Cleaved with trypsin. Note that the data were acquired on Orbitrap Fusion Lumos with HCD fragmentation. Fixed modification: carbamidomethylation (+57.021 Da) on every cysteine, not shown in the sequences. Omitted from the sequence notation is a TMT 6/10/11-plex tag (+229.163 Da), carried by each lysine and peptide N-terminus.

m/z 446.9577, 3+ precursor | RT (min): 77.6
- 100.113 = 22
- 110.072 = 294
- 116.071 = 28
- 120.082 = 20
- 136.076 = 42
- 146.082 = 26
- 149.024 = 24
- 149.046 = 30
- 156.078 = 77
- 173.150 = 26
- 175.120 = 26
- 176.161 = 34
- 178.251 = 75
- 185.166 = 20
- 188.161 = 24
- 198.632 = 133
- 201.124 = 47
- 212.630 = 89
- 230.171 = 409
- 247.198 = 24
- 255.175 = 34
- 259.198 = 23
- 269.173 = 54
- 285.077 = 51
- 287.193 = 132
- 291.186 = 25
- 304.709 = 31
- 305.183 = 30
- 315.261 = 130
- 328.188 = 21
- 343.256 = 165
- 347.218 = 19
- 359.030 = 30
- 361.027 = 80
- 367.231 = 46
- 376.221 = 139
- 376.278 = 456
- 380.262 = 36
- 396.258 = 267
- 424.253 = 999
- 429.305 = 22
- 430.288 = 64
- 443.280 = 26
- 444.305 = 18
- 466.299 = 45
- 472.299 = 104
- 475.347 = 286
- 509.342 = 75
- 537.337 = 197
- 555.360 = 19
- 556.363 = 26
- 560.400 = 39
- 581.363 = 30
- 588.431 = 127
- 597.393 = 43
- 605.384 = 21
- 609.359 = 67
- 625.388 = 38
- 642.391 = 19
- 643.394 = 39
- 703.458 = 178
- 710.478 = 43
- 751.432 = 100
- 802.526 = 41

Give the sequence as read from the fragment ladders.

The neutral mass calculated from the precursor m/z 446.9577 and charge 3+ is 1337.851 Da.

y ladder, read from the C-terminal end, beginning with water plus a proton (19.018):
y1 376.278: +357.260 = K(+229.16)
y2 475.347: +99.069 = V
y3 588.431: +113.084 = L/I
y4 703.458: +115.027 = D
y5 802.526: +99.068 = V
Step from the final y ion to the whole peptide (MH+): 536.33 = an unread stretch

The b ions, taken from the N-terminus, build up from a proton (1.007):
b1 287.193: +286.186 = G with the terminal +229.16
b2 424.253: +137.060 = H
b3 537.337: +113.084 = L/I
b5 751.432: +214.095 = a gap that fits D + V (order open)
The gap from the last b ion to the whole peptide (MH+, less water) is 569.42, which corresponds to an unread stretch

Matched peptide: GHIVDLVK. Calculated mass: 1337.844 Da. Note that the steps do not separate L from I.

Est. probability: 0.99
Identified fragments: y1 376.278, y2 475.347, y3 588.431, y4 703.458, y5 802.526, b1 287.193, b2 424.253, b2(2+) 212.630, b3 537.337, b3(2+) 269.173, b5 751.432, b5(2+) 376.221, a1 259.198, a2 396.258, a3 509.342, IVD internal 328.188, imm(H) 110.072, cleaved tag 230.171